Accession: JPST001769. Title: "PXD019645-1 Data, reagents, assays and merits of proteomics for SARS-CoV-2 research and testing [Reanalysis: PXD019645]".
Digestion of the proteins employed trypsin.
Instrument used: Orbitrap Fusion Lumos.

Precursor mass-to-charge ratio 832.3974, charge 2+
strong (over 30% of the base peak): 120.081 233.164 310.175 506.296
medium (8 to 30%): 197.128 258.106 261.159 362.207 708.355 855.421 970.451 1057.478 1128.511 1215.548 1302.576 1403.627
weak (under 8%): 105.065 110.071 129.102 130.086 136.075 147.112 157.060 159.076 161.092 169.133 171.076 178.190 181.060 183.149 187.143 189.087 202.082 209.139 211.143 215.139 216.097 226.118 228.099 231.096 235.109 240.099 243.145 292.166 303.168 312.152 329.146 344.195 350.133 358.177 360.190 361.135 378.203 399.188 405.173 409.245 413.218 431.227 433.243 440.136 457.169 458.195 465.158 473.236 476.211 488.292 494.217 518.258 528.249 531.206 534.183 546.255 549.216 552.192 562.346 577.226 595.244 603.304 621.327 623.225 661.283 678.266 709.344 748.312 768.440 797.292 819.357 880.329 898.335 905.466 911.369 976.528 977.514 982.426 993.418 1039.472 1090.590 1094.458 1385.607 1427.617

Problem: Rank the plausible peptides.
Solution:
  FITSSASDFSDPVYK (0.99)

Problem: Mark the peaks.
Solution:
| m/z | ion |
|---|---|
| 506.296 | y4 |
| 233.164 | a2 |
| 120.081 | Imm-F |
| 310.175 | y2 |
| 261.159 | b2 |
| 1057.478 | y9 |
| 1403.627 | y13 |
| 855.421 | y7 |
| 1302.576 | y12 |
| 1128.511 | y10 |
| 1215.548 | y11 |
| 970.451 | y8 |
| 708.355 | y6 |
| 197.128 | internal PV |
| 362.207 | b3 |
| 621.327 | y5 |
| 129.102 | y1-H2O |
| 147.112 | y1 |
| 169.133 | internal PV-CO |
| 171.076 | internal TS-H2O |
| 360.190 | internal PVY |
| 312.152 | internal DPV |
| 344.195 | b3-H2O |
| 161.092 | internal TS-CO |
| 215.139 | internal IT |
| 350.133 | internal SDF |
| 189.087 | internal TS |
| 292.166 | y2-H2O |
| 243.145 | b2-H2O |
| 431.227 | b4-H2O |
| 136.075 | Imm-Y |
| 159.076 | internal SA |
| 361.135 | internal SASD |
| 235.109 | internal FS |
| 187.143 | internal IT-CO |
| 518.258 | b5-H2O |
| 130.086 | y1-NH3 |
| 409.245 | y3 |
| 399.188 | internal SDPV |
| 1385.607 | y13-H2O |
| 465.158 | internal DFSD |
| 1039.472 | y9-H2O |

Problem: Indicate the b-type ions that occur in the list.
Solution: b2 and b3.

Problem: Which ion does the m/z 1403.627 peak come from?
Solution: Identity of m/z 1403.627: y13 - the last 13 residues (TSSASDFSDPVYK), charge 1+.